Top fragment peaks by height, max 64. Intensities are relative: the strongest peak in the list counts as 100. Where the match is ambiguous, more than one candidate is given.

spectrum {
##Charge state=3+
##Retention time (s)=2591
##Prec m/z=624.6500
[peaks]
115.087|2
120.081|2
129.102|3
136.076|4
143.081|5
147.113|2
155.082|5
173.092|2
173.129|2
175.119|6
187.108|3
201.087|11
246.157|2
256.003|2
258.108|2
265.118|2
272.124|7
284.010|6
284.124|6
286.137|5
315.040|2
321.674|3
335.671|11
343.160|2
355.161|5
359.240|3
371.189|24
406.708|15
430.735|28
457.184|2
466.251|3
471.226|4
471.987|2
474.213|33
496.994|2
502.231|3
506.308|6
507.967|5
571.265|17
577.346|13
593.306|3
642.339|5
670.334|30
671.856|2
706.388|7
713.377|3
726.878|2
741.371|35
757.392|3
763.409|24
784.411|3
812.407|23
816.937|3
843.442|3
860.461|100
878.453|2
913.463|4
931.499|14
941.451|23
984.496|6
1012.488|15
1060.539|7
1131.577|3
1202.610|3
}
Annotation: 175.119 = y1; 246.157 = y2; 359.240 = y3; 506.308 = y4; 577.346 = y5; 706.388 = y6; 763.409 = y7; 860.461 = y8; 430.735 = y8++; 931.499 = y9; 466.251 = y9++; 1060.539 = y10; 1131.577 = y11; 1202.610 = y12; 757.392 = y15++; 474.213 = b4; 571.265 = b5; 286.137 = b5++; 670.334 = b6; 335.671 = b6++; 741.371 = b7; 371.189 = b7++; 812.407 = b8; 406.708 = b8++; 941.451 = b9; 471.226 = b9++; 1012.488 = b10; 843.442 = y8-NH3; 642.339 = y13-H2O++; 457.184 = b4-NH3; 713.377 = a7; 784.411 = a8; 984.496 = a10; 115.087 = int. AA-CO; 143.081 = int. AA; 155.082 = int. PG; 173.092 = int. AE-CO; 201.087 = int. AE; 258.108 = int. GEA; 272.124 = int. AAE; 284.124 = int. PGE; 343.160 = int. AAEA; 355.161 = int. EAPG; 502.231 = int. PGEAF; 120.081 = imm F
Best candidate: RAMDPVAAEAPGEAFLAR (99%)
Modifications: none; Chemical formula: C81H130N24O25S; Mass error: -4.2 ppm; Explained intensity: 91%; Bond coverage: 15 of 17; Protein: Serine/threonine-protein kinase 35 (STK35, Q8TDR2); Position in protein: 171-188; Taxon: Homo sapiens; Precursor neutral mass: 1870.928 Da; Residues whose order the peaks leave open: R1-M3

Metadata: The sample comes from Homo sapiens. Fragmentation | HCD.